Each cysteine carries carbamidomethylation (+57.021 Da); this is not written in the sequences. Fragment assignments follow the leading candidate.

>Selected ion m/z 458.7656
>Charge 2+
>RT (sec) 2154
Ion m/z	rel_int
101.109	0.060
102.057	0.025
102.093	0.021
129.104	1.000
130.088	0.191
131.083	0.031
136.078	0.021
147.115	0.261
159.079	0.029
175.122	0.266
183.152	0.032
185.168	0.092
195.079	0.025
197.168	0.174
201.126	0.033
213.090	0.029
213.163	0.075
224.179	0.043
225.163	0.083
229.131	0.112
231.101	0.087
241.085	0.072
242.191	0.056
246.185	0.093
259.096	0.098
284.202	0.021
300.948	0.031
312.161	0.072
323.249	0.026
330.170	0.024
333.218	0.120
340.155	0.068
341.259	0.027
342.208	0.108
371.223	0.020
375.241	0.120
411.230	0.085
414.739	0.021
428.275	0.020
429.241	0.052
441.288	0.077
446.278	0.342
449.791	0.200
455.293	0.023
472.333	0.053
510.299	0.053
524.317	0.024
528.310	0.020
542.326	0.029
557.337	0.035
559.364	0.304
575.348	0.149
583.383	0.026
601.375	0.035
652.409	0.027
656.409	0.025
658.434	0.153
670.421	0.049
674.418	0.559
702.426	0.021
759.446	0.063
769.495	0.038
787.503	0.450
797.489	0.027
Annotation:
- 102.057: a1
- 175.122: y1
- 231.101: a2
- 241.085: b2-H2O
- 259.096: b2
- 284.202: int. VLA
- 330.170: a3
- 340.155: b3-H2O
- 342.208: int. EVL
- 375.241: y3
- 446.278: y4
- 559.364: y5
- 658.434: y6
Possible identities:
1) EEVLATVR (prob. 99%)
Mods: none
Monoisotopic mass: 915.5025 Da
Error: +15.4 ppm
Bonds covered: 5 of 7
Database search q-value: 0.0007
Likely co-fragmented peptide: KLVELSVK/2 at m/z 458.30, with y1 147.115, b2 242.191, y2 246.185, y3 333.218, b3 341.259, y5 575.348, b6 670.421, y6 674.418, b7 769.495, y7 787.503

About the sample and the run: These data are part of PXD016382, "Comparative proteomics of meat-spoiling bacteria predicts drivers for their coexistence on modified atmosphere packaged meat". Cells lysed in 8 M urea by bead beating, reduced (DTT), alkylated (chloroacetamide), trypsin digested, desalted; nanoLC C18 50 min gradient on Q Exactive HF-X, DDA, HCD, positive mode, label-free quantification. Conditions of this sample: material: bacterial cells; medium: meat simulation medium; time: exponential growth phase. Enzyme: trypsin. MS2 spectra: HCD, acquired on Q Exactive HF-X.